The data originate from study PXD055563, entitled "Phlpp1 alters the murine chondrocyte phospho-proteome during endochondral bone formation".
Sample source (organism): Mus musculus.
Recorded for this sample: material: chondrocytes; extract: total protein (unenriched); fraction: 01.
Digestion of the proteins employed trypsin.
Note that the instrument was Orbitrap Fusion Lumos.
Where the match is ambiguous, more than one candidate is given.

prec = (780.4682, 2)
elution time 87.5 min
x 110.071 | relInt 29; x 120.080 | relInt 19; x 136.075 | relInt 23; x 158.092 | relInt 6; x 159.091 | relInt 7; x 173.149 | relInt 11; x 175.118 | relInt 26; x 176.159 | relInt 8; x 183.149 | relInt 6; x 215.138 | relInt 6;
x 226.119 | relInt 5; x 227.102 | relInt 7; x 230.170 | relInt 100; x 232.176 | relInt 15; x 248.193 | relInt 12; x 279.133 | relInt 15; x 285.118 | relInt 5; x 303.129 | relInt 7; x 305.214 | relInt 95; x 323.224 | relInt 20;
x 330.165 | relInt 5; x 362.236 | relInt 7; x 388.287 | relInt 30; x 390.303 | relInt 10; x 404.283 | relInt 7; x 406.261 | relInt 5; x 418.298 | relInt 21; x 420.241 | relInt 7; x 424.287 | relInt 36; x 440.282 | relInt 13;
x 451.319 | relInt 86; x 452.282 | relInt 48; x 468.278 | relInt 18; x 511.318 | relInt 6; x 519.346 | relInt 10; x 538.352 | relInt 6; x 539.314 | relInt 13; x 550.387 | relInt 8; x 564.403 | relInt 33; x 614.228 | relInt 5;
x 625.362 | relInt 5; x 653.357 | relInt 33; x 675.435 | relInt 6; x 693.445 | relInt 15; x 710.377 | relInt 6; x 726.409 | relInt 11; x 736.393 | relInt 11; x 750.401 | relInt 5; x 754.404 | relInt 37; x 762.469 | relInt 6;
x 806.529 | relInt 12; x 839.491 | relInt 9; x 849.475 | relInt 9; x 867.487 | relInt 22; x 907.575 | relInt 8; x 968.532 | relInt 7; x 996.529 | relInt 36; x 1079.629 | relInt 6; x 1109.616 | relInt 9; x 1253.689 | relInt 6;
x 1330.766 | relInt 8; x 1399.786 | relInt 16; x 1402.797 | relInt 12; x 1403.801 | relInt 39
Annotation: Imm-F (120.08) | internal-SNT-H2O (285.12) | internal-SNT (303.13) | intact tag (305.21) | a1 (424.29) | y1 (451.32) | b1 (452.28) | y6²⁺ (511.32) | b2 (539.31) | y2 (564.40) | a3 (625.36) | b3 (653.36) | y3-H2O (675.44) | y3 (693.45) | a4 (726.41) | b4-H2O (736.39) | b4 (754.40) | y4 (806.53) | a5 (839.49) | b5-H2O (849.48) | b5 (867.49) | y5 (907.58) | a6 (968.53) | b6 (996.53) | b7 (1109.62)
Ranked matches:
- (tmtpro)-FSNTLELK(tmtpro): 0.99
Formula: C59[13C]14H120N12[15N]4O20
Calculated mass: 1558.9216 Da
Precursor error: +0.2 ppm
Share of listed intensity explained: 51%
Organism: Mus musculus
Stretches of unproven order: none